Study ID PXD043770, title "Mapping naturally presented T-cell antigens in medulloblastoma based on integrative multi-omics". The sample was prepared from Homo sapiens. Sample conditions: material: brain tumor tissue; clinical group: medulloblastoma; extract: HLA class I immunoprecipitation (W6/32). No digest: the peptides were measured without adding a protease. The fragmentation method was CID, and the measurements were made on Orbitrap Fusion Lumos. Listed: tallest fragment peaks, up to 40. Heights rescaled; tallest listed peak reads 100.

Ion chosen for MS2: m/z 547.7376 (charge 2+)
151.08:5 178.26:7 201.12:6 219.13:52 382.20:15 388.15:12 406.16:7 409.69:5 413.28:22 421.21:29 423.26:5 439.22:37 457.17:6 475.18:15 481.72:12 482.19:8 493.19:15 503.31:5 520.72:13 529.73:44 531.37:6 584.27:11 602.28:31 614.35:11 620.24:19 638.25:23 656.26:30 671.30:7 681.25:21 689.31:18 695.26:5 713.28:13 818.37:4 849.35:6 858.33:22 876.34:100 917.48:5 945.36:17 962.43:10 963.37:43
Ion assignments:
y2 219.13
y3 382.20
y4 439.22
y5 602.28
y6 689.31
b3 406.16
b4 493.19
b5 656.26
b6 713.28
b7 876.34
b8 963.37
y2-H2O 201.12
y4-H2O 421.21
y5-H2O 584.27
y6-H2O 671.30
y7-H2O 818.37
b3-H2O 388.15
b4-H2O 475.18
b5-H2O 638.25
b6-H2O 695.26
b7-H2O 858.33
b8-H2O 945.36
Best match: EEFSYGYSL
Posterior probability: 0.99
Next best: n/a
Mods: none; Formula: C51H67N9O18; Precursor error: +0.2 ppm; Intensity explained: 71%; Order taken from the database: E1-F3